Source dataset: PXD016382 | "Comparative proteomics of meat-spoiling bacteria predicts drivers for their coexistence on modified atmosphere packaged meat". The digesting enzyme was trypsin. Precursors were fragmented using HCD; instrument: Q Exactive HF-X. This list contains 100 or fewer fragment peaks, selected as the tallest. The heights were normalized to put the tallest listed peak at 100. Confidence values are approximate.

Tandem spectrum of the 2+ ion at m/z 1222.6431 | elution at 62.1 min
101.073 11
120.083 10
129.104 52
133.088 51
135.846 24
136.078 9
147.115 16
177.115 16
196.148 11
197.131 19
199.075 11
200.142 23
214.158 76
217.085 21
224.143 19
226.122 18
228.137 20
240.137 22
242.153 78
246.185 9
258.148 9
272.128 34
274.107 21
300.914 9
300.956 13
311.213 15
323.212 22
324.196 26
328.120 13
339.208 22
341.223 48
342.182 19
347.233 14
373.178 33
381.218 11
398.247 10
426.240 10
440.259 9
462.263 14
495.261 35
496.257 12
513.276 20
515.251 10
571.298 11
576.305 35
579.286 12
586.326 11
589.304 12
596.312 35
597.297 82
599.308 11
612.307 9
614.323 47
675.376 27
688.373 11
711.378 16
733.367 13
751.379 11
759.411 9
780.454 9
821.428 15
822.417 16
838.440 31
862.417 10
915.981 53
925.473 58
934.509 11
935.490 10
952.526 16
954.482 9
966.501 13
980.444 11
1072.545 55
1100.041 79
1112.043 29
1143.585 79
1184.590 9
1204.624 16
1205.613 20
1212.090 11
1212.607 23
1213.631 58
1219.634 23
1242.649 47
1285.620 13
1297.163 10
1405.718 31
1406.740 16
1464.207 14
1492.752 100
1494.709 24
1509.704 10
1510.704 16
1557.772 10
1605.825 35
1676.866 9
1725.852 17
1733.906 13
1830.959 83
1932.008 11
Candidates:
#1 QIVGDTPGAISYVAFSYVNDTVK	very high, 99%
Chemical formula: C111H170N26O36 | Mass error: +18.2 ppm | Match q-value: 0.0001 | Measured neutral mass: 2443.272 Da | Stretches of unproven order: Q1-I2
Matched peaks:
a(1) 101.073
imm. F 120.083
y(1)-H2O 129.104
imm. Y 136.078
y(1) 147.115
internal DT-H2O 199.075
a(2) 214.158
internal DT 217.085
b(2)-H2O 224.143
internal PGA 226.122
b(2) 242.153
y(2) 246.185
internal VGD 272.128
internal GDT 274.107
b(3)-H2O 323.212
b(3)-NH3 324.196
internal PGAI 339.208
b(3) 341.223
y(3) 347.233
internal VGDT 373.178
b(4)-NH3 381.218
b(4) 398.247
internal PGAIS 426.240
y(4) 462.263
b(5)-H2O 495.261
b(5) 513.276
y(5) 576.305
a(6) 586.326
internal PGAISY 589.304
b(6)-H2O 596.312
b(6)-NH3 597.297
b(6) 614.323
y(6) 675.376
b(7) 711.378
b(8)-NH3 751.379
b(9)-H2O 821.428
b(9)-NH3 822.417
y(7) 838.440
y(17)++ 915.981
y(8) 925.473
b(10)-H2O 934.509
b(10)-NH3 935.490
b(10) 952.526
y(18)++ 966.501
y(9) 1072.545
y(10) 1143.585
precursor-H2O++ 1213.631
y(11) 1242.649
y(12) 1405.718
y(13) 1492.752
y(14) 1605.825
y(15) 1676.866
y(16) 1733.906
y(17) 1830.959
y(18) 1932.008